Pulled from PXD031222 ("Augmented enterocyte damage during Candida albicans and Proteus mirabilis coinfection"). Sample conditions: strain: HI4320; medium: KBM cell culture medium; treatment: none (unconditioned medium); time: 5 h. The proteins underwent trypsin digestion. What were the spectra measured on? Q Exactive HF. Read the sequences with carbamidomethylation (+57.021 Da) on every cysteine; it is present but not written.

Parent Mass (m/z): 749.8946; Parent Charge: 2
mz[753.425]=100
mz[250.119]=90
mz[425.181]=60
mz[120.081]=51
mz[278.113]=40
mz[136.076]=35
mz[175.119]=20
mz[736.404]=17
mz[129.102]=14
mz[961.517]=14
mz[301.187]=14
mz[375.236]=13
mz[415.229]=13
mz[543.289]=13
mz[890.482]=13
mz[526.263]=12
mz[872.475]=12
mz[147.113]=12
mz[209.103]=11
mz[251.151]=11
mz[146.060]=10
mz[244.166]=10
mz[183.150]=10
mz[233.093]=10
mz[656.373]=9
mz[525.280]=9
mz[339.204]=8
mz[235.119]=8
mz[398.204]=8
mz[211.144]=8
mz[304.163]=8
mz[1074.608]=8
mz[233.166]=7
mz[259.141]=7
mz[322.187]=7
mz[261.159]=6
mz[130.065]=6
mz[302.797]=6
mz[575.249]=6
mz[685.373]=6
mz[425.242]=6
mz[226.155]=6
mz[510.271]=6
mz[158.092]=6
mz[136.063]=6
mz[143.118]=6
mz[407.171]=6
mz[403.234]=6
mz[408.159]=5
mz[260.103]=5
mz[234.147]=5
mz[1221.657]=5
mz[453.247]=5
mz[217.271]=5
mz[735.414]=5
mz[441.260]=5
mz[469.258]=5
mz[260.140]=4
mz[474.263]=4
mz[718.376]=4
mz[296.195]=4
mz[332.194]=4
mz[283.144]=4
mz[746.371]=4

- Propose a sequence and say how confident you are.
  NYFLAHPLQNGPK (confidence 0.99)

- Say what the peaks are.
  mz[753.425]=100 y7
mz[250.119]=90 a2
mz[425.181]=60 b3
mz[120.081]=51 imm F
mz[278.113]=40 b2
mz[136.076]=35 imm Y
mz[175.119]=20 unassigned
mz[736.404]=17 y7-NH3
mz[129.102]=14 y1-H2O
mz[961.517]=14 y9
mz[301.187]=14 y3
mz[375.236]=13 unassigned
mz[415.229]=13 y4
mz[543.289]=13 y5
mz[890.482]=13 y8
mz[526.263]=12 y5-NH3
mz[872.475]=12 unassigned
mz[147.113]=12 y1
mz[209.103]=11 AH internal
mz[251.151]=11 unassigned
mz[146.060]=10 unassigned
mz[244.166]=10 y2
mz[183.150]=10 PL-CO internal
mz[233.093]=10 unassigned
mz[656.373]=9 y6
mz[525.280]=9 unassigned
mz[339.204]=8 PLQ internal
mz[235.119]=8 HP internal
mz[398.204]=8 y4-NH3
mz[211.144]=8 PL internal
mz[304.163]=8 unassigned
mz[1074.608]=8 y10
mz[233.166]=7 FL-CO internal
mz[259.141]=7 unassigned
mz[322.187]=7 LAH internal
mz[261.159]=6 FL internal
mz[130.065]=6 unassigned
mz[302.797]=6 unassigned
mz[575.249]=6 unassigned
mz[685.373]=6 unassigned
mz[425.242]=6 unassigned
mz[226.155]=6 y2-H2O
mz[510.271]=6 PLQNG internal
mz[158.092]=6 unassigned
mz[136.063]=6 unassigned
mz[143.118]=6 unassigned
mz[407.171]=6 b3-H2O
mz[403.234]=6 unassigned
mz[408.159]=5 b3-NH3
mz[260.103]=5 b2-H2O
mz[234.147]=5 unassigned
mz[1221.657]=5 unassigned
mz[453.247]=5 PLQN internal
mz[217.271]=5 unassigned
mz[735.414]=5 unassigned
mz[441.260]=5 unassigned
mz[469.258]=5 FLAH internal
mz[260.140]=4 unassigned
mz[474.263]=4 unassigned
mz[718.376]=4 unassigned
mz[296.195]=4 unassigned
mz[332.194]=4 unassigned
mz[283.144]=4 unassigned
mz[746.371]=4 unassigned